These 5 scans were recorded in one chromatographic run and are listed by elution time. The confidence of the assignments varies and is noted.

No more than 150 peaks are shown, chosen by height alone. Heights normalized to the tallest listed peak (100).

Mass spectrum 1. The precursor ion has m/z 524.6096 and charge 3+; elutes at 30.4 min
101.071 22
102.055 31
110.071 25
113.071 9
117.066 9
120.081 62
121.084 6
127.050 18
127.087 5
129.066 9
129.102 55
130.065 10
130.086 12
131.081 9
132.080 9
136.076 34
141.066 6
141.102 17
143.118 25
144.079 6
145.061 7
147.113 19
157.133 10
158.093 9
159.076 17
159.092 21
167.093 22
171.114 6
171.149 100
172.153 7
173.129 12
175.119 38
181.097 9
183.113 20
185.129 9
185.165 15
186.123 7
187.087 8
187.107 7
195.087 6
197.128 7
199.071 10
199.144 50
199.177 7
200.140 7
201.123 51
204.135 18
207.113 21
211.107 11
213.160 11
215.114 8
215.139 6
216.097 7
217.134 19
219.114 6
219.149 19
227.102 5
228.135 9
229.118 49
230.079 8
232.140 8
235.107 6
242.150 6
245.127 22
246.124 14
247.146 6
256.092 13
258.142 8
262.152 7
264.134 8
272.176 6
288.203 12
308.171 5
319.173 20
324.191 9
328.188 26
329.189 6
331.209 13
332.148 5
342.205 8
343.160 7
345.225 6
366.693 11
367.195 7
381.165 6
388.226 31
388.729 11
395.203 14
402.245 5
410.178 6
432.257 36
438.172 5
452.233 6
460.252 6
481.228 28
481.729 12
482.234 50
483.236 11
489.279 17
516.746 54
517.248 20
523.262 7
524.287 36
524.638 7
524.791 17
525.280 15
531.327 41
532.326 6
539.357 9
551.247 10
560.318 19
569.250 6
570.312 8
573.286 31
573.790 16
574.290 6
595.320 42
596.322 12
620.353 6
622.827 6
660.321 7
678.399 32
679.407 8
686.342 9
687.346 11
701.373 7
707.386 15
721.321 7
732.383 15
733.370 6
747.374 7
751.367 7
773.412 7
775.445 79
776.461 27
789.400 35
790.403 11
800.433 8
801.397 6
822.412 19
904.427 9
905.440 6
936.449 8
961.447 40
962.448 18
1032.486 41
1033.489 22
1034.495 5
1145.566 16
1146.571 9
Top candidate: not identified

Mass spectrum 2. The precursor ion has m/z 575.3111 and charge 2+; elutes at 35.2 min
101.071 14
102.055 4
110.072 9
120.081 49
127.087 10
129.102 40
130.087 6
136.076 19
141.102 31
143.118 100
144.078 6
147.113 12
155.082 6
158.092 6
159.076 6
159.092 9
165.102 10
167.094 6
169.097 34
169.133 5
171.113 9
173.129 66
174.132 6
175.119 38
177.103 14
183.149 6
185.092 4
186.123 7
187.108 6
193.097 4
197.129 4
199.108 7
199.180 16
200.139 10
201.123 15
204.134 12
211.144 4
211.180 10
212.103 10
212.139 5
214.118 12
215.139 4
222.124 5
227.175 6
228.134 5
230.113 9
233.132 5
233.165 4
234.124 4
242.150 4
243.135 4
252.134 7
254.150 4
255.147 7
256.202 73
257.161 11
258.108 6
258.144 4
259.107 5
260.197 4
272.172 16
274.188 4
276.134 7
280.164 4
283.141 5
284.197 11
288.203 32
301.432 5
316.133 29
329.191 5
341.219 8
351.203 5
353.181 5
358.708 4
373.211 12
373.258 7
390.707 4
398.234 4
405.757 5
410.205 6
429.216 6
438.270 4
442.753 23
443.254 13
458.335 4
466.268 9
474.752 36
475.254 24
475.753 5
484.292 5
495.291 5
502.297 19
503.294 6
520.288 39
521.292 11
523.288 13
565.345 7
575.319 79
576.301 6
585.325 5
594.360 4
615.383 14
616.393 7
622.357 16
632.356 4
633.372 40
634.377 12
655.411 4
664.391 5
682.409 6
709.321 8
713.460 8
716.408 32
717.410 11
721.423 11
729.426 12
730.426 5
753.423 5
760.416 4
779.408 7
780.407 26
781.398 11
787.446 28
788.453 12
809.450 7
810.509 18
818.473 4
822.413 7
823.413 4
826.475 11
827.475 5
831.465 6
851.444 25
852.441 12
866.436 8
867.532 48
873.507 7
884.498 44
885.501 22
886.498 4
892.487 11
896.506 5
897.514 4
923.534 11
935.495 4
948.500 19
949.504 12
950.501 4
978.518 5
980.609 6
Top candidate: SLPAM(ox)IFTPR via the M+1 peak
Probability: 0.99
Fragment matches: 120.081 is imm. F; 158.092 is y1-NH3; 173.129 is a2; 174.132 is a2 iso1; 175.119 is y1; 201.123 is b2; 255.147 is y2-NH3; 272.172 is y2; 280.164 is b3-H2O; 316.133 is PAM(ox) internal; 351.203 is b4-H2O; 358.708 is y6-CH4SO(2+); 390.707 is y6(2+); 429.216 is LPAM(ox) internal; 442.753 is y8-CH4SO(2+); 443.254 is y8-CH4SO(2+) iso1; 474.752 is y8(2+); 475.254 is y8(2+) iso1; 475.753 is y8(2+) iso2; 520.288 is y4; 521.292 is y4 iso1; 633.372 is y5; 634.377 is y5 iso1; 716.408 is y6-CH4SO; 717.410 is y6-CH4SO iso1; 780.407 is y6; 787.446 is y7-CH4SO; 788.453 is y7-CH4SO iso1; 851.444 is y7; 852.441 is y7 iso1; 884.498 is y8-CH4SO; 885.501 is y8-CH4SO iso1; 886.498 is y8-CH4SO iso2; 948.500 is y8; 949.504 is y8 iso1; 950.501 is y8 iso2

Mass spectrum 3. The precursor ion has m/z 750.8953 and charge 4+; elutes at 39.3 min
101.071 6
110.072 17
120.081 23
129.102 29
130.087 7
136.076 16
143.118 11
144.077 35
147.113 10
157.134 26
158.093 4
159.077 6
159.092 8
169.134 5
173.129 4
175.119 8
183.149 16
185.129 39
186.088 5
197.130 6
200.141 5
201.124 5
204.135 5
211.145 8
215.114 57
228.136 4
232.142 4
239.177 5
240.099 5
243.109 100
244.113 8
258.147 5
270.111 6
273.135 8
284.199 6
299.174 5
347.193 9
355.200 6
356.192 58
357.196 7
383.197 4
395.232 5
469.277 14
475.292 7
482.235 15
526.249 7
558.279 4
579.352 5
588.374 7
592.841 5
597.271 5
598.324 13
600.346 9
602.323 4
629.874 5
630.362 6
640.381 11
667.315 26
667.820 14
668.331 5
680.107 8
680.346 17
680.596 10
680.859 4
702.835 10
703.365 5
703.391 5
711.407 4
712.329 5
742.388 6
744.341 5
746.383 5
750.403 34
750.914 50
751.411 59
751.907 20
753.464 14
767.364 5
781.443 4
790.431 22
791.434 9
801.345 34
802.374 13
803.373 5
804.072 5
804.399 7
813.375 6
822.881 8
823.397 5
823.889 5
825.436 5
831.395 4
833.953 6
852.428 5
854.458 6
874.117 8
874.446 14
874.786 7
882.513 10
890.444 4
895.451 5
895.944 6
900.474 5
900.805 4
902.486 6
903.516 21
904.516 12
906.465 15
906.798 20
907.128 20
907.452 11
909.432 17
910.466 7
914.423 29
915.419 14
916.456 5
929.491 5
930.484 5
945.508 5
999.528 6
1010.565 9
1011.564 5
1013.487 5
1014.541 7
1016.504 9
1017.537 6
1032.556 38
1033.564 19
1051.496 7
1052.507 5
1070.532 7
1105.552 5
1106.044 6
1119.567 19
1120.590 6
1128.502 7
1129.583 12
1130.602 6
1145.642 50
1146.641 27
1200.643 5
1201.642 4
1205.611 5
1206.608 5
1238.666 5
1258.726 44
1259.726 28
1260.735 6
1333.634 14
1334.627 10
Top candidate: ALVPPISLATTFKQEAPGQHLGFD(cam)YSR
Probability: 0.35
Fragment matches: 101.071 is imm. Q; 110.072 is imm. H; 120.081 is imm. F; 136.076 is imm. Y; 157.134 is a2; 158.093 is y1-NH3; 175.119 is y1; 185.129 is b2; 284.199 is b3; 395.232 is PPIS internal; 526.249 is y8(2+); 579.352 is PPISLA internal; 597.271 is y4; 667.315 is y11(2+); 667.820 is y11(2+) iso1; 702.835 is y12(2+); 744.341 is y5; 746.383 is p-H2O(4+); 767.364 is y13(2+); 790.431 is b15-NH3(2+); 801.345 is y6; 804.072 is y21(3+); 804.399 is y21(3+) iso1; 822.881 is y14-NH3(2+); 831.395 is y14(2+); 874.117 is y23(3+); 874.446 is y23(3+) iso1; 874.786 is y23(3+) iso2; 895.451 is y15(2+); 906.465 is y24(3+); 906.798 is y24(3+) iso1; 907.128 is y24(3+) iso2; 914.423 is y7; 915.419 is y7 iso1; 1051.496 is y8; 1052.507 is y8 iso1; 1105.552 is y19(2+); 1120.590 is b22-NH3(2+); 1205.611 is y21(2+); 1333.634 is y11; 1334.627 is y11 iso1

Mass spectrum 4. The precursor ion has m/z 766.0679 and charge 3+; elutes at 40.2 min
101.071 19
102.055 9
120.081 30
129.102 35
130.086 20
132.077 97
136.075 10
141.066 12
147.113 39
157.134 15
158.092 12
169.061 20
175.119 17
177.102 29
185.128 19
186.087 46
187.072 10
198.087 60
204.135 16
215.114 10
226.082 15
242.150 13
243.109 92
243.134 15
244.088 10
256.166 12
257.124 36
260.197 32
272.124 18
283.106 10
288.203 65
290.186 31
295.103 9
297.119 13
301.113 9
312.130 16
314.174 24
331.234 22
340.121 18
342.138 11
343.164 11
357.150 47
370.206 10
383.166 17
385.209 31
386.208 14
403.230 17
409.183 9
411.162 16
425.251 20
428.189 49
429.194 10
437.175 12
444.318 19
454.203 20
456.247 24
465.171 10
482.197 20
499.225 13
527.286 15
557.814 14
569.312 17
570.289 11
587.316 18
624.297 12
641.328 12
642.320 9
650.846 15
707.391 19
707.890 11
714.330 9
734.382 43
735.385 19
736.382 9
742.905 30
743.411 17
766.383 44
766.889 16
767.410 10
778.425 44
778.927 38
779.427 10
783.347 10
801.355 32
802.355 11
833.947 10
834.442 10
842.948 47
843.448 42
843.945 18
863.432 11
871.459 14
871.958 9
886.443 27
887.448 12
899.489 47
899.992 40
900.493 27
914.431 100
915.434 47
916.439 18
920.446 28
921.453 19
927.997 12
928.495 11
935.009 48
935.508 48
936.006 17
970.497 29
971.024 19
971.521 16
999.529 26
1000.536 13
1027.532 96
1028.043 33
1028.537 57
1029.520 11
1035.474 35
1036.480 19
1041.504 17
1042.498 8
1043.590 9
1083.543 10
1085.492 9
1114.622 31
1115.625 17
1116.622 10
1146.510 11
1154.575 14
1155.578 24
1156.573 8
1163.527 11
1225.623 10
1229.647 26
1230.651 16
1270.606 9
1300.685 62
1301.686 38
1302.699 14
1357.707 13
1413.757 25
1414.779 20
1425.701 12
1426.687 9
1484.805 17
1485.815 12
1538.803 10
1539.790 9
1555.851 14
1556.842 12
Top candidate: (cam)-GQNAALEAAIADAEQRGELAIK
Probability: 0.30
Fragment matches: 101.071 is imm. Q; 102.055 is imm. E; 129.102 is y1-H2O; 130.086 is y1-NH3; 147.113 is y1; 157.134 is AL-CO internal; 158.092 is NA-CO internal; 185.128 is AL internal; 186.087 is NA internal; 187.072 is AD internal; 215.114 is a2; 226.082 is b2-NH3; 243.109 is b2; 243.134 is LE internal; 256.166 is AAL internal; 257.124 is NAA internal; 260.197 is y2; 272.124 is EAA internal; 331.234 is y3; 340.121 is b3-NH3; 357.150 is b3; 370.206 is NAAL internal; 385.209 is AALE internal; 411.162 is b4-NH3; 428.189 is b4; 429.194 is b4 iso1; 444.318 is y4; 482.197 is b5-NH3; 499.225 is b5; 557.814 is y10(2+); 650.846 is y12(2+); 707.391 is y13(2+); 707.890 is y13(2+) iso1; 742.905 is y14(2+); 743.411 is y14(2+) iso1; 778.425 is y15(2+); 778.927 is y15(2+) iso1; 779.427 is y15(2+) iso2; 833.947 is y16-H2O(2+); 834.442 is y16-H2O(2+) iso1; 842.948 is y16(2+); 843.448 is y16(2+) iso1; 843.945 is y16(2+) iso2; 899.489 is y17(2+); 899.992 is y17(2+) iso1; 900.493 is y17(2+) iso2; 935.009 is y18(2+); 935.508 is y18(2+) iso1; 936.006 is y18(2+) iso2; 1043.590 is y9; 1114.622 is y10; 1115.625 is y10 iso1; 1116.622 is y10 iso2; 1229.647 is y11; 1230.651 is y11 iso1; 1300.685 is y12; 1301.686 is y12 iso1; 1302.699 is y12 iso2; 1413.757 is y13; 1484.805 is y14; 1485.815 is y14 iso1; 1555.851 is y15; 1556.842 is y15 iso1

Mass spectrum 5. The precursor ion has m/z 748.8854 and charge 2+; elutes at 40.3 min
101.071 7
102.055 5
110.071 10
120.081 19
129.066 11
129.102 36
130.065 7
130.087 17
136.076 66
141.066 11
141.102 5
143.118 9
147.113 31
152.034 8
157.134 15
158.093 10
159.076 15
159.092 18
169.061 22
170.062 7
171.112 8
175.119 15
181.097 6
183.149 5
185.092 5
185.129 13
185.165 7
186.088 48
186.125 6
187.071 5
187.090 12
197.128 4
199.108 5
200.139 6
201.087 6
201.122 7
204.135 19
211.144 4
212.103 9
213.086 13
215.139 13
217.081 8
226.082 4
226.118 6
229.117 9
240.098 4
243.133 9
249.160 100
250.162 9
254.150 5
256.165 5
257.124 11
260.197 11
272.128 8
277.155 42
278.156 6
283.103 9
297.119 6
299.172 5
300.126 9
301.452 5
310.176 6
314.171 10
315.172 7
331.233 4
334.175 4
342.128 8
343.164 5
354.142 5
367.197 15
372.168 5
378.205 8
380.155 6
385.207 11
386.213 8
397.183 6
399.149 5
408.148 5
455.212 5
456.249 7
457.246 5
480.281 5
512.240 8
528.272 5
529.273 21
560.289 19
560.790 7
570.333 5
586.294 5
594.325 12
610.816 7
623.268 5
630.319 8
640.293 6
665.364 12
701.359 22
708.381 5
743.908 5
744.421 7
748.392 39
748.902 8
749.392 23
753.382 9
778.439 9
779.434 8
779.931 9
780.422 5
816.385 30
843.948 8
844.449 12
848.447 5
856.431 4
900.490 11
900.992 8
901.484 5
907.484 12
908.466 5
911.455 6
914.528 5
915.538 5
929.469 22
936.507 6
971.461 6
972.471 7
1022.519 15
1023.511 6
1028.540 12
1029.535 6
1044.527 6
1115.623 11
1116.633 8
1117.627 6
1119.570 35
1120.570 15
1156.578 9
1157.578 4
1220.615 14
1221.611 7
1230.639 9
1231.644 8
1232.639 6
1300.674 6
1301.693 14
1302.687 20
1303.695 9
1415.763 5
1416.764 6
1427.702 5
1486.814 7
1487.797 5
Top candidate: no reliable match

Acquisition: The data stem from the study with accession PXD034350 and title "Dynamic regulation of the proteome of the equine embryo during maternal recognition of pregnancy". The sample was prepared from Equus caballus. The study examines how the proteome and transcriptome of the equine embryo change during maternal recognition of pregnancy. Embryos were collected by uterine flushing from mares on days 10 to 13 after ovulation, and proteins were compared mainly between small (≤5 mm) and large (≥7 mm) embryos. Cleavage enzyme: trypsin. Setup: Q Exactive HF, HCD.